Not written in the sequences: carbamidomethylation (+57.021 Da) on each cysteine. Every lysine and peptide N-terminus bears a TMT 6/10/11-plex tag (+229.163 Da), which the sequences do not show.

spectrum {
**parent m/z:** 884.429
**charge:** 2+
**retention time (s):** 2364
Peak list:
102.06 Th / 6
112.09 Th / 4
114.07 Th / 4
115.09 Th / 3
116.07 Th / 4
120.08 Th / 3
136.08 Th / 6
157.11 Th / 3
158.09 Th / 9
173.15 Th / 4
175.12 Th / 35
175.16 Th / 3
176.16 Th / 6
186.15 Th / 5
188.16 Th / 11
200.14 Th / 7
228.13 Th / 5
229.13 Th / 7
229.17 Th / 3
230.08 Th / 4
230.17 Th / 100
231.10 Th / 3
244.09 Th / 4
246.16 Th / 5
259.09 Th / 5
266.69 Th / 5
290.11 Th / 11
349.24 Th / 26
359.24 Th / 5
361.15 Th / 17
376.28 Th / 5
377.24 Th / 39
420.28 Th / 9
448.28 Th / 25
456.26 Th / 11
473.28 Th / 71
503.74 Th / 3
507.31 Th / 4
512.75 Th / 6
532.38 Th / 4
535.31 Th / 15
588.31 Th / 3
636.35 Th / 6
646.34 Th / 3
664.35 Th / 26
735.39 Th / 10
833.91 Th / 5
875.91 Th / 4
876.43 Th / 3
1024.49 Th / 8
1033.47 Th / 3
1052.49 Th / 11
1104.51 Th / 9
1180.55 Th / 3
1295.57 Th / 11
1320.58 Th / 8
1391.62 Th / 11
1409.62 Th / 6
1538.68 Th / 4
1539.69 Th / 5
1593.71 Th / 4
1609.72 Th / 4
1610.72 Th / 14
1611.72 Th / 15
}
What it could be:
1. FASEAN(-nh3)GYQDNIAR (0.70)
Observed mass: 1766.843 Da
Annotation: 102.06 is immonium E; 112.09 is immonium R-NH3; 120.08 is immonium F; 136.08 is immonium Y; 157.11 is y1-H2O; 158.09 is y1-NH3; 175.12 is y1; 200.14 is NI-CO internal; 228.13 is NI internal; 229.13 is y2-NH3; 230.08 is DN internal; 230.17 is cleaved tag; 244.09 is QD internal; 246.16 is y2; 349.24 is a1; 359.24 is y3; 377.24 is b1; 420.28 is a2; 448.28 is b2; 456.26 is y4-NH3; 473.28 is y4; 507.31 is a3; 535.31 is b3; 588.31 is y5; 636.35 is a4; 646.34 is b4-H2O; 664.35 is b4; 735.39 is b5; 875.91 is precursor-NH3 2+; 1024.49 is a8; 1033.47 is y9; 1052.49 is b8; 1104.51 is y10; 1180.55 is b9; 1295.57 is b10; 1320.58 is y12; 1391.62 is y13; 1409.62 is b11

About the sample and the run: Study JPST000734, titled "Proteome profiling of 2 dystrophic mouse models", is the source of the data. Species sampled: Mus musculus. The proteins were cleaved with trypsin. Fragmentation by HCD; spectra measured on Q Exactive.